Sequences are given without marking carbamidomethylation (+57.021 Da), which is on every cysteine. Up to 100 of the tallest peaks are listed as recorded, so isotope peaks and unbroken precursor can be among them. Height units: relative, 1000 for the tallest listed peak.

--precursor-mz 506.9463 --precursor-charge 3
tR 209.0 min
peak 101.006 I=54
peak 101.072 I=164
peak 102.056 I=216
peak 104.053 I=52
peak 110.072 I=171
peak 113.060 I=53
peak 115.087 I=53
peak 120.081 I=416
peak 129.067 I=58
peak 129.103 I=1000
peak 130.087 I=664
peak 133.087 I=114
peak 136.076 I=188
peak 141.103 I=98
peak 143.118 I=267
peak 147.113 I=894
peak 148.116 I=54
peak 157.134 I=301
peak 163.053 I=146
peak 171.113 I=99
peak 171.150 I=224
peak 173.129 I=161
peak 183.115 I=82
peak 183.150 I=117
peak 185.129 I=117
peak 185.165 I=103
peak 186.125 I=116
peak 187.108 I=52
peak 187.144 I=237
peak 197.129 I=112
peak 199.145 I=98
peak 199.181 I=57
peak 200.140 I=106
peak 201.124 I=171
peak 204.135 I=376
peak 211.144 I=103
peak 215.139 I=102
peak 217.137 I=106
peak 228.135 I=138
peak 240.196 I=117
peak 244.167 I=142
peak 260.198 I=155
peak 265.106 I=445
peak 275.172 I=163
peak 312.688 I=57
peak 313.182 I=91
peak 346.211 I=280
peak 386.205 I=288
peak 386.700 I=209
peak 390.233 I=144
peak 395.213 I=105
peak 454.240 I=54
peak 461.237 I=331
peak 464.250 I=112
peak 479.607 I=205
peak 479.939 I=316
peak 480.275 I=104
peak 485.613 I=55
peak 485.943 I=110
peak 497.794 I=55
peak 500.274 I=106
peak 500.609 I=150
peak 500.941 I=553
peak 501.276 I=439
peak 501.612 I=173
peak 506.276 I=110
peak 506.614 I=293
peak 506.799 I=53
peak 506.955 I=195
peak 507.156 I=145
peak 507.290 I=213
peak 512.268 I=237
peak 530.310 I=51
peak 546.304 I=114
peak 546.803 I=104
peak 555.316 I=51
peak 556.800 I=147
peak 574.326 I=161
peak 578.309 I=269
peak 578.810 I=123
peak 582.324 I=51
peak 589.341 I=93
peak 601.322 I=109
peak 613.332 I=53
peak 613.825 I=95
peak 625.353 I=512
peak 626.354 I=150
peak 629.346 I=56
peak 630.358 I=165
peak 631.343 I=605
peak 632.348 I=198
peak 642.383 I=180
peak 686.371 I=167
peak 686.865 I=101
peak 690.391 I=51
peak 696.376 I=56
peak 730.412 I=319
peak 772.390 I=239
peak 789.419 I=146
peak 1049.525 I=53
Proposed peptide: QMRILM[+15.9949]VGLDAAGK
P(correct): 0.99
Molecular formula: C64H115N19O19S2
Calculated mass: 1517.8058 Da
Bond coverage: 10 of 13
Order taken from the database: Q1-M2, R3-L5
Interpreted peaks:
101.072  a1
104.053  imm(M)
129.067  int(AG)
129.103  y1-18
130.087  y1-17
143.118  int(GL-28)
147.113  y1
148.116  y1 iso1
171.113  int(GL)
186.125  y2-18
187.108  y2-17
204.135  y2
275.172  y3
312.688  b5-18^2
313.182  b5-17^2
346.211  y4
386.205  b6-18^2
386.700  b6-17^2
395.213  b6^2
461.237  y5
464.250  b8-18^2
485.613  precursor-64^3
500.941  precursor-18^3
501.276  precursor-18^3 iso1
501.612  precursor-18^3 iso2
512.268  b4-17
530.310  int(RILM[+15.9949])
574.326  y6
578.309  b10-18^2
578.810  b10-18^2 iso1
613.332  y7-18
613.825  b11-18^2
625.353  b5-17
626.354  b5-17 iso1
630.358  y12^2
631.343  y7
632.348  y7 iso1
642.383  b5
730.412  y8
772.390  b6-17
789.419  b6

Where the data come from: organism=Homo sapiens. Digestion enzyme: trypsin. Which fragmentation method? HCD.